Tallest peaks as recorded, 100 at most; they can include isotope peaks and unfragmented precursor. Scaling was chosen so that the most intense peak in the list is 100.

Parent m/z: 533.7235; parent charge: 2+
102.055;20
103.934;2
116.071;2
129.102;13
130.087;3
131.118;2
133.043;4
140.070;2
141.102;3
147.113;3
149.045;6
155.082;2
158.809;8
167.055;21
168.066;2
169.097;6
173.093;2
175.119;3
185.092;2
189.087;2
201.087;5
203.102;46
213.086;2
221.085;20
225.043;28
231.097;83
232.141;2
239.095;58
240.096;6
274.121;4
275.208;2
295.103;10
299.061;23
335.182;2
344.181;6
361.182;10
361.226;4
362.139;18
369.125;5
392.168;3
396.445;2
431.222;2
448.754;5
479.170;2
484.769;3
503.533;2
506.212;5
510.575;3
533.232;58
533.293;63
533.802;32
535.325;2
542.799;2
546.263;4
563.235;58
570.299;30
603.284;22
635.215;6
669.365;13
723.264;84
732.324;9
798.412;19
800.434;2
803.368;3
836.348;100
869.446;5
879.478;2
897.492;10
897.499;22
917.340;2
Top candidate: TELC(cam)GNC(cam)GR (prob. 0.99)
PTMs: carbamidomethylation on C4 and carbamidomethylation on C7 | Molecular formula: C39H67N15O16S2 | Theoretical neutral mass: 1065.4332 Da | Precursor error: -0.7 ppm | Backbone bonds with an ion: 7 of 8 | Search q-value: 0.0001 | From protein: TRAF-type zinc finger domain-containing protein 1 (TRAFD1, O14545) | Location: 113-121 | Organism: Homo sapiens
Marked peaks: 102.055 [imm(E)] | 133.043 [imm(C(cam))] | 175.119 [y1] | 203.102 [a2] | 213.086 [b2-18] | 231.097 [b2] | 232.141 [y2] | 274.121 [internal LC(cam)] | 344.181 [b3] | 362.139 [y6^2+] | 392.168 [y3] | 506.212 [y4] | 563.235 [y5] | 723.264 [y6] | 836.348 [y7]

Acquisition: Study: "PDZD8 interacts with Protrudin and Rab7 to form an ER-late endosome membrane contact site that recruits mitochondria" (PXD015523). Sample: Homo sapiens. DSP-crosslinked HCT116 lysates; antibody pull-down on protein G magnetic beads, on-column trypsin digestion, C18 StageTips; 50 cm PepMap column, 140 min gradient, Q Exactive Plus, data-dependent top-10 HCD; MaxQuant/Andromeda peak lists. Sample conditions: strain: HCT116; material: cells; treatment: DSP crosslinking; extract: immunoprecipitation, on-bead tryptic digest. The protease here was trypsin. Acquisition instrument: Q Exactive Plus. Peaks come from MaxQuant's processed lists, in which most multiply charged fragments are given as 1+.